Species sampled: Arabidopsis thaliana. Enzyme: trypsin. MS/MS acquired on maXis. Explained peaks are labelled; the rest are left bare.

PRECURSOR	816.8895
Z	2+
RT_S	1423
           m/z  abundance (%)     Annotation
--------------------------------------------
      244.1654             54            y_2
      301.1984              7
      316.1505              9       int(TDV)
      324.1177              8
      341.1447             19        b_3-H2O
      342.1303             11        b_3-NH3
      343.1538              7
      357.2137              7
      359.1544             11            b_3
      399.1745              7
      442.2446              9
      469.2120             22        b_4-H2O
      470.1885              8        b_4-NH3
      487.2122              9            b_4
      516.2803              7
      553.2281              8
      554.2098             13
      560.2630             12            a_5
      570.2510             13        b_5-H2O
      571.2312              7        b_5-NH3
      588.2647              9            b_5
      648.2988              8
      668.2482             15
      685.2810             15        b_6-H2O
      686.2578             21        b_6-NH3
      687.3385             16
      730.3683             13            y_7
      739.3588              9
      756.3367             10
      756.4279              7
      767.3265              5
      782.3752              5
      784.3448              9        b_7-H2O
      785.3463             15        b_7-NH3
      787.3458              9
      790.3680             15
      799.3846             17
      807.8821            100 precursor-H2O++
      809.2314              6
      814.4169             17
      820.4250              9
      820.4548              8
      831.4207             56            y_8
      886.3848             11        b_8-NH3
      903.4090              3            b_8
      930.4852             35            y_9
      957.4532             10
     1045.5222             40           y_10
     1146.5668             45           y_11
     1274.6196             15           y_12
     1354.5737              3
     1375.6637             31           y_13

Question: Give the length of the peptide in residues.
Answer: The peptide has 15 residues.

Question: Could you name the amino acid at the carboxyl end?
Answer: Lysine (K).

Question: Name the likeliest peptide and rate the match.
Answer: QETQTDVTQSGDVPK (99%)

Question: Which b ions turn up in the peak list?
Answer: b3, b4, b5 and b8.

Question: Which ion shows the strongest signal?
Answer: The peak at m/z 807.8821 is the ion precursor-H2O++, which here means the whole peptide after loss of water.

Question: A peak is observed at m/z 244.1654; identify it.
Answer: The signal at m/z 244.1654 corresponds to y_2, namely the last 2 residues (PK), charge 1+.